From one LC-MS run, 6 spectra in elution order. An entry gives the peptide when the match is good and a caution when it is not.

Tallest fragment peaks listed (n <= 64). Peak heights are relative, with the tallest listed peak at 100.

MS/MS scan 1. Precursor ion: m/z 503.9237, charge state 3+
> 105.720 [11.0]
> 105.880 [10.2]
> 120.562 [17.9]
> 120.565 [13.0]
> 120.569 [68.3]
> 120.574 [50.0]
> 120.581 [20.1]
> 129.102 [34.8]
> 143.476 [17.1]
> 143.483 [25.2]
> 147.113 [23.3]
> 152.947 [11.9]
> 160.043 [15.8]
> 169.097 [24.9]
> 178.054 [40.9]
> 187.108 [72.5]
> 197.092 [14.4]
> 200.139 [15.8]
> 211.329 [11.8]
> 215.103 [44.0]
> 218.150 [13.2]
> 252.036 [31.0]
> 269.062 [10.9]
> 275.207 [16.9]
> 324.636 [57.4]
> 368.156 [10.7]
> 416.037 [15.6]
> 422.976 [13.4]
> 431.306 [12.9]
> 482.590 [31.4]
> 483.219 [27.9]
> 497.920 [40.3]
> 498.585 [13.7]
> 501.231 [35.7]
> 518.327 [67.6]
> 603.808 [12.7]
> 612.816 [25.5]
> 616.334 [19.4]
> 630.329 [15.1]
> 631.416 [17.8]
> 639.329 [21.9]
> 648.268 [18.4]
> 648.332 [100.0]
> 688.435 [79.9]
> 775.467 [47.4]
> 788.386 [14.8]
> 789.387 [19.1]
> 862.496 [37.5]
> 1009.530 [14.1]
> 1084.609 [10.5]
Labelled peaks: 147.113 is y1, 275.207 is y2, 518.327 is y5, 631.416 is y6, 688.435 is y7, 775.467 is y8, 862.496 is y9, 1009.530 is y10, 612.816 is y12^2, 648.332 is y13^2, 215.103 is b2, 501.231 is b5, 648.268 is b6, 129.102 is y1-H2O, 603.808 is y12-H2O^2, 616.334 is y13-CH4SO^2, 639.329 is y13-H2O^2, 197.092 is b2-H2O, 483.219 is b5-H2O, 187.108 is a2, 482.590 is precursor-CH4SO^3, 497.920 is precursor-H2O^3, 200.139 is internal AK
Sequences that fit:
#1 (+26.02)-STASQM(+15.99)SSGITAAKK - 85%
#2 another sequence or form - 15%
Calculated monoisotopic mass: 1508.7505 Da
Precursor error: -0.8 ppm
Backbone bonds with an ion: 10 of 14
Measured neutral mass: 1508.749 Da

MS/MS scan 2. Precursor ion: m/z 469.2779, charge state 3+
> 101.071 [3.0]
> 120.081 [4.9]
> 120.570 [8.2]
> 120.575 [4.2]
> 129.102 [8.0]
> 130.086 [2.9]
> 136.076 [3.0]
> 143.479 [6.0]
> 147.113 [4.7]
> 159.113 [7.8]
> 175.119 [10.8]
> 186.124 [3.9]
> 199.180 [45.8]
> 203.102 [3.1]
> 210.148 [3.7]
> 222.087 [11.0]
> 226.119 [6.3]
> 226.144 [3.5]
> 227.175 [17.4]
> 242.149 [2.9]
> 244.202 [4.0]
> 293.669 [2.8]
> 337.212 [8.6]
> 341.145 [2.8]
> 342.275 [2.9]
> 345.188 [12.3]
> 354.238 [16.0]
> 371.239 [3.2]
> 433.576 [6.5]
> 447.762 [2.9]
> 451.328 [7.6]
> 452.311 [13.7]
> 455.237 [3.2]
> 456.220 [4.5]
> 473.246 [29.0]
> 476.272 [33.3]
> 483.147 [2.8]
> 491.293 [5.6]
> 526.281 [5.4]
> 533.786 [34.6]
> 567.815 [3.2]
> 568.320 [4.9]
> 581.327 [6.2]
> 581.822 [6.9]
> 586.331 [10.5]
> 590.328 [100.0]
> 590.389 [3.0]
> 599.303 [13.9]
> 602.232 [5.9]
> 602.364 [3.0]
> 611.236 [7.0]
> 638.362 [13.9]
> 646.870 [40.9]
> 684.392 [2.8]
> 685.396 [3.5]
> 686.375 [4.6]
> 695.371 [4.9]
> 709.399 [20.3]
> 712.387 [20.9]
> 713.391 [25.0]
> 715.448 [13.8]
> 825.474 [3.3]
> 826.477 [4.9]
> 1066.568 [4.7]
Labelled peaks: 147.113 is y1, 491.293 is y4, 638.362 is y5, 709.399 is y6, 447.762 is y7^2, 476.272 is y8^2, 1066.568 is y9, 533.786 is y9^2, 590.328 is y10^2, 646.870 is y11^2, 227.175 is b2, 129.102 is y1-H2O, 130.086 is y1-NH3, 581.327 is y10-H2O^2, 199.180 is a2, 345.188 is internal TSR, 120.081 is F immonium
Sequences that fit:
#1 ILIDGK(+57.02)AFTSRK - 75%
#2 another sequence or form - 25%
Measured neutral mass: 1404.812 Da

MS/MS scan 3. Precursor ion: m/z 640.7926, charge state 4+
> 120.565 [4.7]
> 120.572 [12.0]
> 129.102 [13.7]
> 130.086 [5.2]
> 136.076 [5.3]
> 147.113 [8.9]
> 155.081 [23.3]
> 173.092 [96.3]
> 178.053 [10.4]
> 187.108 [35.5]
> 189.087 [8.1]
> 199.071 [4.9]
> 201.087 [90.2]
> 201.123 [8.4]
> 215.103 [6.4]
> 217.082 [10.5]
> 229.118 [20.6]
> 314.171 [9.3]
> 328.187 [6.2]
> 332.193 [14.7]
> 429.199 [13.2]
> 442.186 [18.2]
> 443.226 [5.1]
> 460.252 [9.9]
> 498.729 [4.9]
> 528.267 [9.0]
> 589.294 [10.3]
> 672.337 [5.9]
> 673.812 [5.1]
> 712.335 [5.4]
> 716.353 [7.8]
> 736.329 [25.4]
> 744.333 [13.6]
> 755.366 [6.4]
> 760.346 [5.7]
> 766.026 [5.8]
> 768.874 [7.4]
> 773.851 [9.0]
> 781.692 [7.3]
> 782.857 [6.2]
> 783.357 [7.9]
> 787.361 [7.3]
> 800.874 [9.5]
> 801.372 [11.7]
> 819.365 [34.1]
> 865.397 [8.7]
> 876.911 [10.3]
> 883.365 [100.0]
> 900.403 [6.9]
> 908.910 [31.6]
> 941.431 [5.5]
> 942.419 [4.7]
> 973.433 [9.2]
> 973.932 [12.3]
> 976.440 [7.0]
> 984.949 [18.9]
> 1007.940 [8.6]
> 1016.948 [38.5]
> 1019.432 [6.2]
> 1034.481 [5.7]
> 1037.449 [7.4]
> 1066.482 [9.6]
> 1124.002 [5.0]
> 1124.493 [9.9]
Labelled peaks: 147.113 is y1, 332.193 is y3, 460.252 is y4, 589.294 is y5, 883.365 is y7, 442.186 is y7^2, 498.729 is y8^2, 800.874 is y13^2, 865.397 is y14^2, 908.910 is y15^2, 973.433 is y16^2, 1016.948 is y17^2, 1066.482 is y18^2, 1124.002 is y19^2, 787.361 is y20^3, 201.087 is b2, 314.171 is b3, 429.199 is b4, 528.267 is b5, 782.857 is b14^2, 129.102 is y1-H2O, 130.086 is y1-NH3, 443.226 is y4-NH3, 768.874 is y13-CH4SO^2, 876.911 is y15-CH4SO^2, 900.403 is y15-NH3^2, 941.431 is y16-CH4SO^2, 984.949 is y17-CH4SO^2, 1007.940 is y17-H2O^2, 1034.481 is y18-CH4SO^2, 773.851 is b14-H2O^2, 173.092 is a2, 187.108 is internal VS, 189.087 is internal SE-CO, 199.071 is internal SE-H2O, 201.123 is internal LD-CO, 215.103 is internal DV, 217.082 is internal SE, 229.118 is internal LD, 328.187 is internal LDV, 783.357 is b14^2 M+1, 801.372 is y13^2 M+1, 973.932 is y16^2 M+1
Sequences that fit:
#1 AELDVSESELKDM(+15.99)TIM(+31.99)MEQGQK - 50%
#2 AELDVSESELKDM(+15.99)TIMM(+31.99)EQGQK - 35%
These differ only in where the modification sits.
Measured neutral mass: 2559.141 Da

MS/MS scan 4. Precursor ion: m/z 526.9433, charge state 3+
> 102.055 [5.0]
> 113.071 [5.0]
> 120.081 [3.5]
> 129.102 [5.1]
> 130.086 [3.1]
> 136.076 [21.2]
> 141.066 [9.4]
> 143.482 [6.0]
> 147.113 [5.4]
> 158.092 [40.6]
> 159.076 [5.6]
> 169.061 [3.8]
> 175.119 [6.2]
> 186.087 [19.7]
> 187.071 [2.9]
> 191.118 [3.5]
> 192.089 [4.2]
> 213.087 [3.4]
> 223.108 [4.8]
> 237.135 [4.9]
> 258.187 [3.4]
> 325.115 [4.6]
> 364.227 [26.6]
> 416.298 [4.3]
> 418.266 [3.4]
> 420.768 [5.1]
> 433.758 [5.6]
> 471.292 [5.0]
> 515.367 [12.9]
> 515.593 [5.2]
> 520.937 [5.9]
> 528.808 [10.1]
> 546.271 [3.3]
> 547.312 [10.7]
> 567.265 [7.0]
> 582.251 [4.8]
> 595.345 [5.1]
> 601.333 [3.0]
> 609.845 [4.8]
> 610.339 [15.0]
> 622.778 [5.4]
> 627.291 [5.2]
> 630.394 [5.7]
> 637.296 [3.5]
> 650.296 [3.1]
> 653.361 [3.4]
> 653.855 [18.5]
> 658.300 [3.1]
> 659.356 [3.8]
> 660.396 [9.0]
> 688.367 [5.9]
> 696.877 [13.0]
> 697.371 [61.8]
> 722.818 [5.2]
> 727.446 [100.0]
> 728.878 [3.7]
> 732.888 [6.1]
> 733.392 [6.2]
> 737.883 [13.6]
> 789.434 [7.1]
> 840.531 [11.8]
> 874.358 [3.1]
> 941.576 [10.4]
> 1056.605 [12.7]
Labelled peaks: 175.119 is y1, 416.298 is y3, 515.367 is y4, 258.187 is y4^2, 630.394 is y5, 727.446 is y6, 364.227 is y6^2, 840.531 is y7, 420.768 is y7^2, 941.576 is y8, 471.292 is y8^2, 1056.605 is y9, 528.808 is y9^2, 610.339 is y10^2, 653.855 is y11^2, 697.371 is y12^2, 732.888 is y13^2, 186.087 is b2, 601.333 is y10-H2O^2, 688.367 is y12-H2O^2, 169.061 is b2-NH3, 158.092 is a2, 520.937 is precursor-H2O^3, 141.066 is internal AS-H2O, 159.076 is internal AS, 213.087 is internal PD, 136.076 is Y immonium, 733.392 is y13^2 M+1
Sequences that fit:
#1 NASSYN(+0.98)TLPDVKLR - 99%
Calculated monoisotopic mass: 1577.8049 Da
Precursor error: +2.0 ppm
Backbone bonds with an ion: 12 of 13
Measured neutral mass: 1577.808 Da

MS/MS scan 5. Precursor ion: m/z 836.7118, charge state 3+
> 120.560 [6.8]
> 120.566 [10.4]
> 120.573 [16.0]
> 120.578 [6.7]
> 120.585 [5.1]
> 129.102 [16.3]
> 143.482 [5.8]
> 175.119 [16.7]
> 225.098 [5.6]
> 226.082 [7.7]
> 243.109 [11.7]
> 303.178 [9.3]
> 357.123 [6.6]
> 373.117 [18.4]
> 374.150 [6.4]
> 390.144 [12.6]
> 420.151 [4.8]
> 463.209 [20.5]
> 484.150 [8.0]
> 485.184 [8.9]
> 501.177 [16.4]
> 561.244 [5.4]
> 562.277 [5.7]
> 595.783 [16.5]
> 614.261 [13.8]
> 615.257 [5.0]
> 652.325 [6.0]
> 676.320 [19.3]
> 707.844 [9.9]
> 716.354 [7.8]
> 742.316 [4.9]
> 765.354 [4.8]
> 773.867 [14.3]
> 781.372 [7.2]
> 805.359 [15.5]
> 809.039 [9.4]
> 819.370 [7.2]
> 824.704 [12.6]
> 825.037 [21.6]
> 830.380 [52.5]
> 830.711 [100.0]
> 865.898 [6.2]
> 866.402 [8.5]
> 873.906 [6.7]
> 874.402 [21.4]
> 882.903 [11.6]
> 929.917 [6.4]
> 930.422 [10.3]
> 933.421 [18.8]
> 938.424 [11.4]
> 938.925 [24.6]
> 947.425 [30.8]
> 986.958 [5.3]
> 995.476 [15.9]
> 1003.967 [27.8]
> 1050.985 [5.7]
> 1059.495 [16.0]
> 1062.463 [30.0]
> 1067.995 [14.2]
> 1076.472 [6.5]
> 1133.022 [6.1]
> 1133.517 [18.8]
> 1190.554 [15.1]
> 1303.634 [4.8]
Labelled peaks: 175.119 is y1, 303.178 is y2, 463.209 is y3, 562.277 is y4, 676.320 is y5, 805.359 is y6, 933.421 is y7, 1062.463 is y8, 1190.554 is y9, 595.783 is y9^2, 1303.634 is y10, 652.325 is y10^2, 716.354 is y11^2, 773.867 is y12^2, 882.903 is y13^2, 947.425 is y14^2, 1003.967 is y15^2, 1067.995 is y16^2, 1133.517 is y17^2, 243.109 is b2, 374.150 is b3, 707.844 is y11-NH3^2, 765.354 is y12-NH3^2, 938.424 is y14-H2O^2, 225.098 is b2-H2O, 226.082 is b2-NH3, 357.123 is b3-NH3, 485.184 is b4-NH3, 830.711 is precursor-H2O^3, 938.925 is y14-H2O^2 M+1
Sequences that fit:
#1 QNMQLEW(+31.99)DQLKEQENVC(+57.02)QR - 90%
Calculated monoisotopic mass: 2507.1169 Da
Precursor error: -1.3 ppm
Backbone bonds with an ion: 17 of 18
Measured neutral mass: 2507.114 Da

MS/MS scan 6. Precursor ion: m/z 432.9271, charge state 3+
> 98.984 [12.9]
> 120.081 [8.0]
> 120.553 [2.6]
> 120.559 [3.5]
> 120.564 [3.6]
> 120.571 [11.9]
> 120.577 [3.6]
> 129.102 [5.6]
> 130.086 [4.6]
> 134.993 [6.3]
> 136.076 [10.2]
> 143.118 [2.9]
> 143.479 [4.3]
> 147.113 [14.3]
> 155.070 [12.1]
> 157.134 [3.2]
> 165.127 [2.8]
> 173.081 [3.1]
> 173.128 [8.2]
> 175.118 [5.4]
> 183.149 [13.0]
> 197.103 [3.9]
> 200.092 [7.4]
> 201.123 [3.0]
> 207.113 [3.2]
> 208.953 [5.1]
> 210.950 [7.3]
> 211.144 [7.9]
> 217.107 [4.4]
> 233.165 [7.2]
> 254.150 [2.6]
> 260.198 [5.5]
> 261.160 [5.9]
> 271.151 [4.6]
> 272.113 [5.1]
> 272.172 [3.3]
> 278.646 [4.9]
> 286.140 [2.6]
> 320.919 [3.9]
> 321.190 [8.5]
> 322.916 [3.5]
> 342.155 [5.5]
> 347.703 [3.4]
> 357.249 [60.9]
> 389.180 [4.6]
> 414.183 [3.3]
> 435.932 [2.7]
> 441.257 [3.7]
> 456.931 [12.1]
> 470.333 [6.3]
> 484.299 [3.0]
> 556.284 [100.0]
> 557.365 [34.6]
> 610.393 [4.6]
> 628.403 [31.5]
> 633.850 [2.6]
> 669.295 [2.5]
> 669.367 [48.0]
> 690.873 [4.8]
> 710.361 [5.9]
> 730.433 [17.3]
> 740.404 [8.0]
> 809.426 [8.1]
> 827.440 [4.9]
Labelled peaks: 147.113 is y1, 260.198 is y2, 357.249 is y3, 470.333 is y4, 557.365 is y5, 628.403 is y6, 271.151 is b2, 441.257 is b4, 556.284 is b5, 278.646 is b5^2, 669.367 is b6, 740.404 is b7, 827.440 is b8, 129.102 is y1-H2O, 130.086 is y1-NH3, 610.393 is y6-H2O, 809.426 is b8-H2O, 173.128 is internal SI-CO, 183.149 is internal IP-CO, 201.123 is internal SI, 211.144 is internal IP, 286.140 is internal LGD
Sequences that fit:
#1 (+57.02)-GRLGDLASIPIK - 65%
#2 another sequence or form - 35%
Measured neutral mass: 1295.759 Da

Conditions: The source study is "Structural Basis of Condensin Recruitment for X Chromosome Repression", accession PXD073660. Taxonomy: Caenorhabditis elegans. The study asks how the C. elegans dosage compensation condensin IDC is recruited to the X chromosomes and identifies SDC-3 as an adaptor binding the DPY-27 elbow. Purified recombinant condensin IDC subcomplexes and SDC-3 fragments were cross-linked with BS3 and analysed by cross-linking mass spectrometry to support cryo-EM structural modelling. Sample details: treatment: BS3 cross-linking; dose: 0.5 mM BS3; extract: in-gel trypsin digest of cross-linked bands. The proteins underwent trypsin digestion. Which instrument? Orbitrap Ascend.